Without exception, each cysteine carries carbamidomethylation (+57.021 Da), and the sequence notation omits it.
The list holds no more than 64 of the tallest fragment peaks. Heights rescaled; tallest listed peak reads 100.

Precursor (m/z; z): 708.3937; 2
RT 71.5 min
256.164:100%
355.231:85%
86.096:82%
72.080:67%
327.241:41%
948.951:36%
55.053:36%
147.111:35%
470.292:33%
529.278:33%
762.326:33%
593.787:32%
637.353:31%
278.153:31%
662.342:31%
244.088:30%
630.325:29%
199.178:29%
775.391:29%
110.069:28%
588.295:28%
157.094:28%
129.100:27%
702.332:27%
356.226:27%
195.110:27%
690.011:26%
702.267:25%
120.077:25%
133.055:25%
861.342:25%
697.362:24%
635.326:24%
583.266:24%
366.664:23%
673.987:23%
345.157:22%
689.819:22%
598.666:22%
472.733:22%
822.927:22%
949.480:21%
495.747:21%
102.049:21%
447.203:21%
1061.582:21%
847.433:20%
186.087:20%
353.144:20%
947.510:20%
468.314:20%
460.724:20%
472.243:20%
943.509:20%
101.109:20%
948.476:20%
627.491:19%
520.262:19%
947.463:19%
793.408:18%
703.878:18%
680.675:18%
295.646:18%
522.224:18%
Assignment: AALVLTGQLGDVMK (confidence 0.90)
Modified residues: none; Precursor error: -8.9 ppm; Bond coverage: 8 of 13; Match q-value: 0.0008; Order not fixed by the main ion series: G7-Q8, L9-V12
Marked peaks:
256.164:100% b3
355.231:85% b4
86.096:82% imm(L/I)
72.080:67% imm(V)
327.241:41% ?
948.951:36% ?
55.053:36% ?
147.111:35% y1
470.292:33% ?
529.278:33% ?
762.326:33% ?
593.787:32% ?
637.353:31% y12(2+)
278.153:31% y2
662.342:31% y6
244.088:30% ?
630.325:29% ?
199.178:29% ?
775.391:29% ?
110.069:28% ?
588.295:28% ?
157.094:28% ?
129.100:27% y1-18
702.332:27% ?
356.226:27% ?
195.110:27% ?
690.011:26% ?
702.267:25% ?
120.077:25% ?
133.055:25% ?
861.342:25% ?
697.362:24% ?
635.326:24% ?
583.266:24% ?
366.664:23% ?
673.987:23% ?
345.157:22% ?
689.819:22% ?
598.666:22% ?
472.733:22% ?
822.927:22% ?
949.480:21% y9 13C
495.747:21% ?
102.049:21% ?
447.203:21% ?
1061.582:21% y10
847.433:20% y8
186.087:20% ?
353.144:20% ?
947.510:20% ?
468.314:20% b5
460.724:20% ?
472.243:20% ?
943.509:20% ?
101.109:20% ?
948.476:20% y9
627.491:19% ?
520.262:19% ?
947.463:19% ?
793.408:18% ?
703.878:18% ?
680.675:18% ?
295.646:18% ?
522.224:18% ?

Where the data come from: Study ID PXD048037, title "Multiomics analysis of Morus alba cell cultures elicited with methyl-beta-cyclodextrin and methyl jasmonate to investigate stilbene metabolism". The specimen is from Morus alba. Recorded for this sample: material: suspension culture cells; extract: total protein, phenol extraction, tryptic digest; time: 24 h. Proteins were proteolysed with trypsin. Recorded with CID fragmentation (instrument: 6550 iFunnel Q-TOF LC/MS).